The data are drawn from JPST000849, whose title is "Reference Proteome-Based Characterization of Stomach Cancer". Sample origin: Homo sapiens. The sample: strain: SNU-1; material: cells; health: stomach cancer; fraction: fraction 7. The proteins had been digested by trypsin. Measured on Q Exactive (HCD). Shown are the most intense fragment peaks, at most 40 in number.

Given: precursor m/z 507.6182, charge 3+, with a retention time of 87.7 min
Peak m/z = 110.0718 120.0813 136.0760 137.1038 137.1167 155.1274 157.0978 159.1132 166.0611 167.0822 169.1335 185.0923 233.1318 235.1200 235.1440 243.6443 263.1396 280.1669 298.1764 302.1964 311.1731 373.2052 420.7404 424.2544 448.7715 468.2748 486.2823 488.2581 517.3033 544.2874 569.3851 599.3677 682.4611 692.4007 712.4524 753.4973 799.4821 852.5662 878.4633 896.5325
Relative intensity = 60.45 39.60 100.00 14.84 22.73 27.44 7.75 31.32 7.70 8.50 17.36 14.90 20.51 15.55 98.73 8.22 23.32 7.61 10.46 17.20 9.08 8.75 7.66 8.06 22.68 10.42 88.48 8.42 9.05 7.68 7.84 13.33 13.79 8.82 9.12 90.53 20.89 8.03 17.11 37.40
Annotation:
| m/z | ion |
|---|---|
| 155.1274 | y1 |
| 302.1964 | y2 |
| 486.2823 | y4 |
| 243.6443 | y4(2+) |
| 599.3677 | y5 |
| 712.4524 | y6 |
| 799.4821 | y7 |
| 896.5325 | y8 |
| 448.7715 | y8(2+) |
| 517.3033 | y9(2+) |
| 488.2581 | b4 |
| 137.1167 | y1-H2O |
| 468.2748 | y4-H2O |
| 311.1731 | b3-CH4SO |
| 424.2544 | b4-CH4SO |
| 233.1318 | a2 |
| 157.0978 | internal PS-CO |
| 167.0822 | internal PS-H2O |
| 185.0923 | internal PS |
| 235.1200 | internal HP |
| 280.1669 | internal PSL-H2O |
| 298.1764 | internal PSL |
| 110.0718 | imm H |
| 120.0813 | imm F |
Proposed peptide: M[+15.9949]LNIHPSLLPSFK[+8.0142] [near certain]
Modifications: oxidation on M1 and a heavy SILAC label on K13; Calculated mass: 1519.8312 Da; Precursor error: +1.0 ppm; Explained intensity: 52%; Bonds covered: 8 of 12; Protein: Trifunctional purine biosynthetic protein adenosine-3 (GART, P22102); Location: 911-923; Species: Homo sapiens; Observed mass: 1519.833 Da